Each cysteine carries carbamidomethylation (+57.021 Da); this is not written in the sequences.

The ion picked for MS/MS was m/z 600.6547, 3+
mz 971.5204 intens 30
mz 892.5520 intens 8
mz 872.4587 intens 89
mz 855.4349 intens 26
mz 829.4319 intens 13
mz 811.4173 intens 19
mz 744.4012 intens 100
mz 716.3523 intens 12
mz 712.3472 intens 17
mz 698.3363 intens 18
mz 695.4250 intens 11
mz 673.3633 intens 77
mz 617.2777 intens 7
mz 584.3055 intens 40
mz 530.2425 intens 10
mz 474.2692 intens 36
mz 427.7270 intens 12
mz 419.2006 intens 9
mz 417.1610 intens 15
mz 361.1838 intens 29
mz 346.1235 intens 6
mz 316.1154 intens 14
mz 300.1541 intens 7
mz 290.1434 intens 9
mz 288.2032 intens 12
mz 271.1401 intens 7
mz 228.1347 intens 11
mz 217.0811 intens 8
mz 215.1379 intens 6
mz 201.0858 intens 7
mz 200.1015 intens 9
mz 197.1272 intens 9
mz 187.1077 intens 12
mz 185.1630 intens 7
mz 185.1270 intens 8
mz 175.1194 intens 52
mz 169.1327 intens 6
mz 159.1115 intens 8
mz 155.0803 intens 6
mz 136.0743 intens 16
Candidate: VSITDEALVQAAQLADR - confident, 99%
Theoretical neutral mass: 1798.9425 Da | Mass error: -0.1 ppm | Intensity explained: 81% | Bond coverage: 10 of 16 | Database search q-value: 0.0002 | From protein: ATP-dependent Clp protease ATP-binding subunit ClpC1 (clpC4, A0ABY3Z1N9) | Location: 368-384 | Taxon: Streptomyces rimosus | Measured neutral mass: 1798.942 Da
Interpreted peaks: 175.1194 y1, 290.1434 y2, 361.1838 y3, 474.2692 y4, 673.3633 y6, 744.4012 y7, 872.4587 y8, 971.5204 y9, 187.1077 b2, 716.3523 b7, 829.4319 b8, 855.4349 y8-NH3, 427.7270 y8-H2O^2, 698.3363 b7-H2O, 811.4173 b8-H2O, 159.1115 a2, 185.1270 int AL, 197.1272 int IT-H2O, 200.1015 int QA, 201.0858 int EA, 215.1379 int IT, 217.0811 int TD, 228.1347 int VQ, 271.1401 int QAA, 300.1541 int LAD, 316.1154 int DEA, 346.1235 int TDE, 417.1610 int TDEA

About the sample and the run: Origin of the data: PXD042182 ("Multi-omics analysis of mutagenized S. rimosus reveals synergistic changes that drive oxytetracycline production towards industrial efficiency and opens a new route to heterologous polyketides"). Material from Streptomyces rimosus subsp. rimosus was analysed. The peptides result from digestion with trypsin. Data acquired on Q Exactive HF. Fragment peaks have been charge-reduced to 1+ wherever their charge could be determined.